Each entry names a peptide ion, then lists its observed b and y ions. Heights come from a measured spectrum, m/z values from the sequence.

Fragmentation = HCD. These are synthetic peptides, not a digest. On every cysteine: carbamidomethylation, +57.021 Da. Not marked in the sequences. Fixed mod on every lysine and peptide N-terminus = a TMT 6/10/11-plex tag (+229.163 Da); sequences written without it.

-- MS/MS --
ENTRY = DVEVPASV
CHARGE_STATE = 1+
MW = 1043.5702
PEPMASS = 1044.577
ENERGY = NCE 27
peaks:
345.197:4.0 (b1),
373.208:5.0 (y4),
444.266:7.0 (b2),
472.277:2.0 (y5),
573.308:39.0 (b3),
672.377:100.0 (b4),
769.429:3.0 (b5),
840.466:6.0 (b6),
927.498:5.0 (b7)

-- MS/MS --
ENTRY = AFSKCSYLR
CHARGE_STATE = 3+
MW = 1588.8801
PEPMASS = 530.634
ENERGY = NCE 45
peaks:
175.119:100.0 (y1),
288.203:9.0 (y2),
301.207:30.0 (b1),
446.786:35.0 (b4²⁺),
448.276:15.0 (b2),
451.266:6.0 (y3),
526.802:16.0 (b5²⁺),
535.308:9.0 (b3),
538.298:9.0 (y4),
570.318:16.0 (b6²⁺),
571.813:3.0 (y7²⁺),
645.347:5.0 (y8²⁺),
651.849:4.0 (b7²⁺),
698.329:9.0 (y5),
708.391:4.0 (b8²⁺),
1142.619:3.0 (y7)

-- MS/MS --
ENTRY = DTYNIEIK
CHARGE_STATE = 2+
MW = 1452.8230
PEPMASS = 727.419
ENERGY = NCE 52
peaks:
345.197:100.0 (b1),
376.276:27.0 (y1),
446.245:48.0 (b2),
489.360:9.0 (y2),
609.308:21.0 (b3),
618.402:3.0 (y3),
723.351:33.0 (b4),
731.486:1.0 (y4),
836.435:3.0 (b5)

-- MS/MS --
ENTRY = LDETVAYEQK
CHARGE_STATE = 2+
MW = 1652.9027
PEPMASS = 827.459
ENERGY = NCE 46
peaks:
343.254:33.0 (b1),
376.276:24.0 (y1),
458.281:100.0 (b2),
504.334:15.0 (y2),
587.324:62.0 (b3),
633.377:6.0 (y3),
688.371:57.0 (b4),
787.440:22.0 (b5),
796.440:5.0 (y4),
858.477:12.0 (b6),
867.477:5.0 (y5),
1021.540:2.0 (b7)

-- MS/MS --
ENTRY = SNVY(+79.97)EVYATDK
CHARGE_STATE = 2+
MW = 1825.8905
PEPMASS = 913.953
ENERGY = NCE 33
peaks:
317.202:20.0 (b1),
376.276:100.0 (y1),
431.245:25.0 (b2),
491.303:16.0 (y2),
530.314:23.0 (b3),
592.350:25.0 (y3),
663.387:30.0 (y4),
773.343:10.0 (b4),
826.451:32.0 (y5),
902.386:23.0 (b5),
925.519:14.0 (y6),
1001.454:23.0 (b6),
1054.562:6.0 (y7),
1164.518:14.0 (b7),
1235.555:8.0 (b8),
1297.591:8.0 (y8),
1396.660:3.0 (y9),
1451.629:15.0 (b10),
1510.703:4.0 (y10)

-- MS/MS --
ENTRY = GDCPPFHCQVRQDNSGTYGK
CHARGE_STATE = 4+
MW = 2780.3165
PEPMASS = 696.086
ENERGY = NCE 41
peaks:
376.276:17.0 (y1),
402.219:43.0 (b2),
433.297:61.0 (y2),
520.745:7.0 (b7²⁺),
562.249:100.0 (b3),
596.361:30.0 (y3),
600.760:5.0 (b8²⁺),
609.614:4.0 (b13³⁺),
659.302:10.0 (b4),
664.789:10.0 (b9²⁺),
677.849:6.0 (y10²⁺),
697.408:8.0 (y4),
714.324:5.0 (b10²⁺),
727.383:5.0 (y11²⁺),
754.430:9.0 (y5),
791.413:6.0 (y12²⁺),
792.374:3.0 (b11²⁺),
841.462:6.0 (y6),
871.428:20.0 (y13²⁺),
903.423:24.0 (b6),
913.917:4.0 (b13²⁺),
939.958:11.0 (y14²⁺),
955.505:7.0 (y7),
1013.492:4.0 (y15²⁺)

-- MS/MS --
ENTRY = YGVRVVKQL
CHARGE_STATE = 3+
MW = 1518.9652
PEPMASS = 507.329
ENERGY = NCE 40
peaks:
132.102:14.3 (y1),
260.160:10.0 (y2),
353.216:80.0 (b4²⁺),
393.234:38.6 (b1),
402.750:10.0 (b5²⁺),
450.255:100.0 (b2),
452.284:10.0 (b6²⁺),
486.332:25.7 (y6²⁺),
535.866:4.3 (y7²⁺),
549.323:88.6 (b3),
564.377:44.3 (y8²⁺),
617.418:97.1 (y3),
630.913:5.7 (b7²⁺),
705.424:5.7 (b4),
716.487:50.0 (y4),
815.555:35.7 (y5),
903.561:17.1 (b6)

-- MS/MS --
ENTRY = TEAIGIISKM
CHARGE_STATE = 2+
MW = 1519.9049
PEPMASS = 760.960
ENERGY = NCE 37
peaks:
331.218:30.0 (b1),
460.260:70.0 (b2),
507.316:23.0 (y2),
531.298:100.0 (b3),
594.348:66.0 (y3),
644.382:64.0 (b4),
686.434:36.0 (b9²⁺),
701.403:81.0 (b5),
707.432:60.0 (y4),
814.487:69.0 (b6),
820.516:16.0 (y5),
877.538:93.0 (y6),
927.571:41.0 (b7),
990.622:32.0 (y7),
1014.603:13.0 (b8),
1061.659:31.0 (y8),
1190.702:21.0 (y9)

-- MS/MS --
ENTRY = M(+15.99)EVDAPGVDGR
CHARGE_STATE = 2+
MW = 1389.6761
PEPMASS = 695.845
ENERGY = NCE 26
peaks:
175.119:3.0 (y1),
232.140:79.0 (y2),
347.167:2.0 (y3),
377.206:5.0 (b1),
503.257:2.0 (y5),
506.248:6.0 (b2),
600.310:8.0 (y6),
605.317:4.0 (b3),
671.347:100.0 (y7),
720.344:68.0 (b4),
786.374:6.0 (y8),
791.381:14.0 (b5),
885.442:6.0 (y9),
945.455:2.0 (b7),
1014.485:6.0 (y10),
1044.523:4.0 (b8),
1159.550:39.0 (b9),
1216.572:2.0 (b10)